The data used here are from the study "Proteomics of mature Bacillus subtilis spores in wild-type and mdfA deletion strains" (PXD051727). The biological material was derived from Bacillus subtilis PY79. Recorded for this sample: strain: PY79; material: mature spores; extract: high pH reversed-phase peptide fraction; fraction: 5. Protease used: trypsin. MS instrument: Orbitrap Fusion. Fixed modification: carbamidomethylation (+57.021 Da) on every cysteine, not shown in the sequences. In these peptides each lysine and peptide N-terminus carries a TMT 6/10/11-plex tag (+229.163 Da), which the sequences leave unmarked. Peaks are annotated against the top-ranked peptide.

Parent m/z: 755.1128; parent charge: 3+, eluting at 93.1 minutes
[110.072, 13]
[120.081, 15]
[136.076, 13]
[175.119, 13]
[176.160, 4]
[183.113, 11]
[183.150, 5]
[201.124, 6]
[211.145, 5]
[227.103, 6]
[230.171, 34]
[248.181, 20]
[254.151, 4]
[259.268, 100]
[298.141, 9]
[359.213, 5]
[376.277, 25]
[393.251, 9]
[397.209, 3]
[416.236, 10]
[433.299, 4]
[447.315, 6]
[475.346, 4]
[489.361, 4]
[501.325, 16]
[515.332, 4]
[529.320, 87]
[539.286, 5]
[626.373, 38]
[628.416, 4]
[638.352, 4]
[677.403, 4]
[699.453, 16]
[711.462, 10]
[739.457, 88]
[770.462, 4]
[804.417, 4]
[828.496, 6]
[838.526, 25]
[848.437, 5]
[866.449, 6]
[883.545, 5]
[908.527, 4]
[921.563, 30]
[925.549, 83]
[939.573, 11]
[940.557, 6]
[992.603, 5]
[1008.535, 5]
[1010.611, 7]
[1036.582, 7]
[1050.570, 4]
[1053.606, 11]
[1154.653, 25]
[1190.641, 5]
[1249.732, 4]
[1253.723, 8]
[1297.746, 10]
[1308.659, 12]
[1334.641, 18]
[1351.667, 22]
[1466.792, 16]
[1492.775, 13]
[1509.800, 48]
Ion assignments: y1 (175.119), y4 (515.332), y5 (628.416), y6 (699.453), y7 (828.496), y8 (925.549), y9 (1053.606), y10 (1154.653), y11 (1253.723), b1 (359.213), b2 (416.236), b3 (529.320), b4 (626.373), b5 (739.457), b6 (838.526), b7 (939.573), b8 (1010.611), y8-NH3 (908.527), y9-NH3 (1036.582), b7-H2O (921.563), b8-H2O (992.603), a3 (501.325), a5 (711.462), int(VT-H2O) (183.113), int(IP-CO) (183.150), int(VT) (201.124), int(IP) (211.145), int(PE) (227.103), int(PEA) (298.141), int(PEALQ) (539.286), int(PEALQV) (638.352), tag ion (230.171)
Shortlist:
  EGIPIVTAVTQPEALQVIR, probability 0.99
Monoisotopic mass: 2262.3150 Da
Share of listed intensity explained: 59%
Protein: Dihydrofolate synthase/folylpolyglutamate synthase (folC, Q05865)
Location: 193-211
Taxon: Bacillus subtilis
Neutral mass: 2262.317 Da